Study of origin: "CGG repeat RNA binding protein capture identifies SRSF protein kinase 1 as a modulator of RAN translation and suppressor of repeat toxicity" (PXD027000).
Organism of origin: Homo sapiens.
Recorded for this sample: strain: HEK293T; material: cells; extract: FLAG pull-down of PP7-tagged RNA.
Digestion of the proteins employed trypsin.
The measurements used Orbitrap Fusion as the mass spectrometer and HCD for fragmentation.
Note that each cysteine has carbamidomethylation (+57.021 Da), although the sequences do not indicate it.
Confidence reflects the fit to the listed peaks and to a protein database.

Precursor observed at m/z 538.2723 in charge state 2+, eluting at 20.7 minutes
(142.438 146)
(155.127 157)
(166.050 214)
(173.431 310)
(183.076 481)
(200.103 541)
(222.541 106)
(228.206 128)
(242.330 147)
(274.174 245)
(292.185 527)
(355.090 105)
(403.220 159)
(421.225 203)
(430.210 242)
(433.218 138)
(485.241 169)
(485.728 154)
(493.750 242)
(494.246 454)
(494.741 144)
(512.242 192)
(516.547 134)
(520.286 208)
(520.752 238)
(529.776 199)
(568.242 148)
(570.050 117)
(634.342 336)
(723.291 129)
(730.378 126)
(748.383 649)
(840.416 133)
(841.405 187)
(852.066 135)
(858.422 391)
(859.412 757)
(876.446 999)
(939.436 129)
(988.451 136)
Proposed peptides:
#1 AQQNNVEHK[+8.0142] (almost certain)
Modifications: a heavy SILAC label on K9 | Molecular formula: C37[13C]6H70N14[15N]2O16 | Monoisotopic mass: 1074.5298 Da | Mass error: +0.3 ppm | Cleavages seen: 6 of 8 | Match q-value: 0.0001 | Source protein: Small ribosomal subunit protein eS7 (RPS7, P62081) | Location: 161-169 | Taxon: Homo sapiens
Peak annotations:
| m/z | ion |
|---|---|
| 876.446 | y7 |
| 859.412 | y7-NH3 |
| 748.383 | y6 |
| 200.103 | b2 |
| 292.185 | y2 |
| 183.076 | b2-NH3 |
| 494.246 | y8-NH3^2 |
| 858.422 | y7-H2O |
| 634.342 | y5 |
| 274.174 | y2-H2O |
| 493.750 | y8-H2O^2 |
| 430.210 | y7-NH3^2 |
| 421.225 | y3 |
| 403.220 | y3-H2O |
| 155.127 | y1 |
| 730.378 | y6-H2O |